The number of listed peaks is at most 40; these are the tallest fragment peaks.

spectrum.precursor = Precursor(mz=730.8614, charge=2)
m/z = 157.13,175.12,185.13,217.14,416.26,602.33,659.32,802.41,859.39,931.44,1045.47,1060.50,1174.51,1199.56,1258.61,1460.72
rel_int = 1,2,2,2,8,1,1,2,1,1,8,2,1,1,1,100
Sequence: MLREEAEADGALR
Confidence: 99%
Molecular formula: C59H101N19O22S
Share of listed intensity explained: 96%
Bonds covered: 6 of 12
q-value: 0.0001
Neutral mass: 1459.708 Da
Residues the ladder does not order: M1-R3, A6-E7, A8-D9, G10-L12
Peaks accounted for: 175.12 (y1+); 416.26 (y4+); 602.33 (y6+); 802.41 (y8+); 931.44 (y9+); 1060.50 (y10+); 659.32 (b5+); 859.39 (b7+); 1045.47 (b9+); 1199.56 (y11-NH3+); 217.14 (a2+); 1460.72 (precursor+)

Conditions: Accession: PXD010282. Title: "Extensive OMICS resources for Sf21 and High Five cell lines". The study's record names Spodoptera frugiperda and Trichoplusia ni. Experimental condition: strain: High Five; material: cells; extract: tryptic peptides, high pH reversed-phase prefractionated; method: MaxQuant Andromeda peak list, HCD FTMS. For digestion, trypsin was used. Charge deconvolution was applied to those fragments whose charge was readable.